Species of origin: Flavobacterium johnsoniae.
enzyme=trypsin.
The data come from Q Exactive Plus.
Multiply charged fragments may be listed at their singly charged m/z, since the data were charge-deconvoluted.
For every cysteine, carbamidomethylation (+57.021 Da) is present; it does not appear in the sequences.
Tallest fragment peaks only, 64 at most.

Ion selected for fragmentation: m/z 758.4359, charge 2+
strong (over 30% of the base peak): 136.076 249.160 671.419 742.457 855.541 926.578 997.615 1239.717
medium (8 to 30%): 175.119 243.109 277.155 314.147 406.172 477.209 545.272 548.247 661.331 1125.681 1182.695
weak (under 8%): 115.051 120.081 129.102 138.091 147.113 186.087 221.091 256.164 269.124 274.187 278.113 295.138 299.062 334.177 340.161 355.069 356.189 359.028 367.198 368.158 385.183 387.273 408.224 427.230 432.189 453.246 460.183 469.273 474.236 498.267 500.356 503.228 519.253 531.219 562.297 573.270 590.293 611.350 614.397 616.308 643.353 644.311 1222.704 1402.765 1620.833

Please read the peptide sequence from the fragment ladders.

The neutral mass calculated from the precursor m/z 758.4359 and charge 2+ is 1514.857 Da.

The y-ion series, read from the C-terminus, with a start of 19.018 (water plus a proton):
y1 175.119: +156.101 = R
y2 274.187: +99.068 = V
y3 387.273: +113.086 = L/I
y4 500.356: +113.083 = L/I
y5 614.397: +114.041 = N
y6 671.419: +57.022 = G
y7 742.457: +71.038 = A
y8 855.541: +113.084 = L/I
y9 926.578: +71.037 = A
y10 997.615: +71.037 = A
y11 1125.681: +128.066 = Q
y12 1182.695: +57.014 = G
y13 1239.717: +57.022 = G
Delta mass, final y ion to intact peptide (MH+): 276.15 = a gap that could be L/I + Y

b series | from N-terminus | start H+ (1.007):
b2 277.155: +276.148 = a gap that could be L/I + Y
b3 334.177: +57.022 = G
b5 519.253: +185.076 = a gap that could be A + N, or G + Q
b6 590.293: +71.040 = A
b7 661.331: +71.038 = A

Result: [gap 276.148]GGQAALAGNLLVR, incomplete where a mass is shown. Mass does not tell L from I, so L stands for either.

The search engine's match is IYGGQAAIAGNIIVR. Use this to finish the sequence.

276.148 Da is IY, whose residues add up to 276.147.
The peptide's calculated mass is 1514.857 Da.

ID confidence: very high, 99%
Peak assignments:
- 115.051: int GG
- 136.076: Imm-Y
- 175.119: y1
- 186.087: int GQ
- 221.091: int YG
- 243.109: int GGQ
- 249.160: a2
- 256.164: int AAI
- 274.187: y2
- 277.155: b2
- 278.113: int YGG
- 314.147: int GGQA
- 334.177: b3
- 387.273: y3
- 406.172: int YGGQ
- 500.356: y4
- 519.253: b5
- 562.297: a6
- 573.270: b6-NH3
- 590.293: b6
- 614.397: y5
- 661.331: b7
- 671.419: y6
- 742.457: y7
- 855.541: y8
- 926.578: y9
- 997.615: y10
- 1125.681: y11
- 1182.695: y12
- 1239.717: y13